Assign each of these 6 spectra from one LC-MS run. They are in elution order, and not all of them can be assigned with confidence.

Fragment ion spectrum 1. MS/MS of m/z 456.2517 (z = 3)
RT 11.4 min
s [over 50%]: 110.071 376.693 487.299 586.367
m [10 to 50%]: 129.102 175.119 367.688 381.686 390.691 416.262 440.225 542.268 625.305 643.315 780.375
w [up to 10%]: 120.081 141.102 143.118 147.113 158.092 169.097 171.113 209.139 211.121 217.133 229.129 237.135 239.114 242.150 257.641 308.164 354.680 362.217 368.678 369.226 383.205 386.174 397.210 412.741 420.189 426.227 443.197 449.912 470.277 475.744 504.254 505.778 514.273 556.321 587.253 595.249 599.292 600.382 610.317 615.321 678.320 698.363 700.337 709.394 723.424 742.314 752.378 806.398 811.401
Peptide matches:
1. GGRDGVTHVAGLAR with an M+1 precursor	near certain, 99%
Cleavages seen: 9 of 13
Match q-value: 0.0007
Observed mass: 1365.733 Da (M+1 peak)
Marked peaks:
ion	m/z
imm(H)	110.071
internal-VA-CO	143.118
y1-NH3	158.092
internal-VA	171.113
y1	175.119
internal-HV-CO	209.139
y2-NH3	229.129
internal-HV	237.135
internal-TH	239.114
internal-AGL	242.150
y7²⁺	362.217
b8-H2O²⁺	381.686
b4	386.174
b8²⁺	390.691
y8²⁺	412.741
y4	416.262
b9²⁺	440.225
b5	443.197
precursor-H2O³⁺	449.912
y5-NH3	470.277
b10²⁺	475.744
y5	487.299
b11²⁺	504.254
a6	514.273
b6	542.268
y6	586.367
a7	615.321
b7-H2O	625.305
b7	643.315
y7	723.424
a8	752.378
b8	780.375

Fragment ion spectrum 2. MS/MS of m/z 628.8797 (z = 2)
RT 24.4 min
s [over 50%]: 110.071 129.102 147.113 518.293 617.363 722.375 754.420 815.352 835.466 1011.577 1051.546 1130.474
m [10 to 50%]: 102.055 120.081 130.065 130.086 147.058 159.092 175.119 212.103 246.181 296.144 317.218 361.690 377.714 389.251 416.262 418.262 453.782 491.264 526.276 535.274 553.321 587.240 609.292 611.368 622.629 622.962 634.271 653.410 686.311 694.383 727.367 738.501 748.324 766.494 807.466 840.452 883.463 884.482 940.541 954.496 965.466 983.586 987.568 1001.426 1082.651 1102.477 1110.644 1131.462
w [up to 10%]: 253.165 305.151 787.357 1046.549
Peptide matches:
1. LRGVLNIC[Propionamide]AVK	very likely, 90%
Cleavages seen: 6 of 10
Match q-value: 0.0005
Observed mass: 1255.745 Da
Marked peaks:
ion	m/z
y1-H2O	129.102
y1-NH3	130.086
y1	147.113
y2	246.181
b2-NH3	253.165
y3	317.218
y4	491.264
b6	653.410
a7	738.501
b7	766.494
b8	940.541
a9	983.586
y9	987.568
b9	1011.577
a10	1082.651
b10	1110.644

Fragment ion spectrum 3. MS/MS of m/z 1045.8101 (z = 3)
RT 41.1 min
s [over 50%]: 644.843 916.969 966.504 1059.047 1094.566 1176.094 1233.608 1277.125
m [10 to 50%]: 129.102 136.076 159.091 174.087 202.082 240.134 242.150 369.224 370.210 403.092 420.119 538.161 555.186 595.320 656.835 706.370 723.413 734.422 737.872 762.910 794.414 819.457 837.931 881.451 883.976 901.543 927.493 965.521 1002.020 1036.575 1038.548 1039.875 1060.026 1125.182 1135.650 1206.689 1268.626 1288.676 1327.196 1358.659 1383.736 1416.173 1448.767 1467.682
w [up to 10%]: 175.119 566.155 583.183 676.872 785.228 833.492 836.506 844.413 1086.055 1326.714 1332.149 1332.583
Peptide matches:
1. NSCDYSDYANAVASSIADGTNDRGILIC[Propionamide]R	likely, 65%
2. other	long shot, 35%
Observed mass: 3134.408 Da
Marked peaks:
ion	m/z
imm(Y)	136.076
a2	174.087
y1	175.119
b2	202.082
internal-AVA	242.150
b4-NH3	403.092
b4	420.119
a5	555.186
b5-NH3	566.155
b5	583.183
y11²⁺	644.843
y13²⁺	737.872
y14²⁺	794.414
y15²⁺	837.931
y16²⁺	881.451
y7	901.543
y17²⁺	916.969
y18²⁺	966.504
y19²⁺	1002.020
y20²⁺	1059.047
y21-NH3²⁺	1086.055
y21²⁺	1094.566
y22²⁺	1176.094
y23²⁺	1233.608
y24-NH3²⁺	1268.626
y24²⁺	1277.125
y11	1288.676
y25²⁺	1358.659
y26²⁺	1416.173
y27²⁺	1467.682

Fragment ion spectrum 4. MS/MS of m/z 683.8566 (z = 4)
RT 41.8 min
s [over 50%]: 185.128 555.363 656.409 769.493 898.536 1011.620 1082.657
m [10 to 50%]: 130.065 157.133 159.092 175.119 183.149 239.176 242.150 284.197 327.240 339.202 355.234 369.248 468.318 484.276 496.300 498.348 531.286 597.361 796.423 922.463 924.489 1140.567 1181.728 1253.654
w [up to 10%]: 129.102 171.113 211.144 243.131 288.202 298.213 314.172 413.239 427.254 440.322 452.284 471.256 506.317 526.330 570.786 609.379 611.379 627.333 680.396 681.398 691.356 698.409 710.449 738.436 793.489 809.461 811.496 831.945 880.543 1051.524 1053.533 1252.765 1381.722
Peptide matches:
1. KLDGGPLDWSAPIQLSEDAEIHLAR with an M+1 precursor	near certain, 99%
Cleavages seen: 14 of 24
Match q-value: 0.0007
Observed mass: 2731.397 Da (M+1 peak)
Marked peaks:
ion	m/z
imm(W)	159.092
y1	175.119
internal-AEI	314.172
b3-H2O	339.202
internal-IQL	355.234
internal-PIQL	452.284
b5	471.256
y4	496.300
y14³⁺	531.286
b11²⁺	570.786
y5	609.379
y11²⁺	627.333
b7	681.398
y12²⁺	691.356
y6	738.436
b8	796.423
y7	809.461
y15²⁺	831.945
y8	924.489
b10-H2O	1051.524
y9	1053.533
b11	1140.567
y11	1253.654
y12	1381.722

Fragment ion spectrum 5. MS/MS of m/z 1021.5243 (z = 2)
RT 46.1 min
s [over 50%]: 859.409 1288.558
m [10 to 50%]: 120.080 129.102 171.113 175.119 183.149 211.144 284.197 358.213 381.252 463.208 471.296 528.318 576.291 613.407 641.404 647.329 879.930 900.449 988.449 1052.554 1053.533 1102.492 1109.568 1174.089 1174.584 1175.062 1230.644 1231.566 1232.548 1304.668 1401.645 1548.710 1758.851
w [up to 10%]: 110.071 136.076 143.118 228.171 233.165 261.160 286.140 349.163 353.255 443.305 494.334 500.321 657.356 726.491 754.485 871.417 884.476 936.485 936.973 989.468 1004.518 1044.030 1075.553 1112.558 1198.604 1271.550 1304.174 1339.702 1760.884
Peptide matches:
1. GLLPLFLGENEPDALNC[Propionamide]R	very likely, 90%
Cleavages seen: 14 of 17
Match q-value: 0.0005
Observed mass: 2041.034 Da
Marked peaks:
ion	m/z
imm(F)	120.080
a2	143.118
b2	171.113
y1	175.119
internal-LP-CO	183.149
internal-LP	211.144
internal-LF-CO	233.165
internal-LF	261.160
b3	284.197
y2	349.163
a4	353.255
internal-PLF	358.213
b4	381.252
y3	463.208
internal-LPLF	471.296
b5	494.334
internal-PLFLG	528.318
y4	576.291
a6	613.407
b6	641.404
y5	647.329
internal-PLFLGE	657.356
a7	726.491
b7	754.485
y7	859.409
y15-NH3²⁺	871.417
y15²⁺	879.930
y8	988.449
y9	1102.492
y11	1288.558
y12	1401.645
y13	1548.710
y15	1758.851

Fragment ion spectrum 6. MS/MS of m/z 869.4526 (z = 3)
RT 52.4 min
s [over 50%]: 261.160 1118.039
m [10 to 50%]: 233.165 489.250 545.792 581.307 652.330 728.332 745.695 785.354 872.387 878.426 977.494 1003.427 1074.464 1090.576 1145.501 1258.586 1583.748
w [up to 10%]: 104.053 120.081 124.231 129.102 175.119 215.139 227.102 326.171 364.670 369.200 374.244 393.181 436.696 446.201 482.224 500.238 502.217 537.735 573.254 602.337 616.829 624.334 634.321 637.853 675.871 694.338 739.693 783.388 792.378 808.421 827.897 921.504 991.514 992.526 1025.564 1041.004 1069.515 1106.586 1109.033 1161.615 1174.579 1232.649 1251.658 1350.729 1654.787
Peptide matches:
1. ITITAEGKDEQEALNALEDLIYR with an M+1 precursor	likely, 70%
2. other	long shot, 30%
Observed mass: 2605.336 Da (M+1 peak)
Marked peaks:
ion	m/z
y1	175.119
b2	215.139
y6	808.421
y7	921.504
y9	1106.586

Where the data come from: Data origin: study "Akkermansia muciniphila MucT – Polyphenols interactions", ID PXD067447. The sample was taken from Akkermansia muciniphila ATCC BAA-835. Recorded for this sample: strain: MucT (ATCC BAA-835); material: cells; medium: basal medium; treatment: vehicle control; time: 21 h. Protease: trypsin. Precursors were fragmented using HCD; instrument: Orbitrap Exploris 480.